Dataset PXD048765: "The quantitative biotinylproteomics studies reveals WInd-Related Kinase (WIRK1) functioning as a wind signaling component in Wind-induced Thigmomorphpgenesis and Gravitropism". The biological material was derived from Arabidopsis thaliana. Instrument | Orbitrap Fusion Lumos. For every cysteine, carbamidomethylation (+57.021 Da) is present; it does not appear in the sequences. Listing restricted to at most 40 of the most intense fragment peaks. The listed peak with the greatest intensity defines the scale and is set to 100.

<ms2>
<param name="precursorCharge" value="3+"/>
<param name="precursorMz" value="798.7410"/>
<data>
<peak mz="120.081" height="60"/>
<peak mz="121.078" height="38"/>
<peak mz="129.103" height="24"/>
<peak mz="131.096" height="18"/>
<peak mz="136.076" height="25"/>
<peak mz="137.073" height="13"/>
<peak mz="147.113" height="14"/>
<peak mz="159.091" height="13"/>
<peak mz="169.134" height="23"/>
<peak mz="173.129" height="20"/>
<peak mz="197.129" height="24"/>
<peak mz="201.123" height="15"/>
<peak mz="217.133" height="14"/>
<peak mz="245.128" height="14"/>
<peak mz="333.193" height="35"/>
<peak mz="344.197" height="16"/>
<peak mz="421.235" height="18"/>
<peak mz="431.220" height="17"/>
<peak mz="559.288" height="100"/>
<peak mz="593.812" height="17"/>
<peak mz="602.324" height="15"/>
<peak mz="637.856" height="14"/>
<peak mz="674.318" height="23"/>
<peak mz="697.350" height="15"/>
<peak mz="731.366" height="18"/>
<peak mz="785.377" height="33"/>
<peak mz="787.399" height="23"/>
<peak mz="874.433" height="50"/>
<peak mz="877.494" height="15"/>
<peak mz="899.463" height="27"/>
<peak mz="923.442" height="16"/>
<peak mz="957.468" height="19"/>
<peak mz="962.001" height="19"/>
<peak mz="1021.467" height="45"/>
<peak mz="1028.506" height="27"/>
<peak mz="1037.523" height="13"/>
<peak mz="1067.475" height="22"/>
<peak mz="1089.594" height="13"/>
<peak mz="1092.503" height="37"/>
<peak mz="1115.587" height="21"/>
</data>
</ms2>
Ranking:
  VPFLDKEFLNVAM[Oxidation]SIDPEWK - moderate, 65%
  VPFLDKEFINVAM[Oxidation]SIDPEWK - very low, 30%
Peaks accounted for for the leading candidate:
  120.08 immonium F
  129.10 y1-18
  147.11 y1
  159.09 immonium W
  169.13 a2
  173.13 internal SI-28
  197.13 b2
  201.12 internal SI
  217.13 internal PF-28
  245.13 internal PF
  333.19 y2
  344.20 b3
  559.29 y4
  593.81 b10-17^2
  602.32 b10^2
  674.32 y5
  787.40 y6
  874.43 y7
  957.47 y8-64
  1021.47 y8
  1028.51 y9-64
  1089.59 b9
  1092.50 y9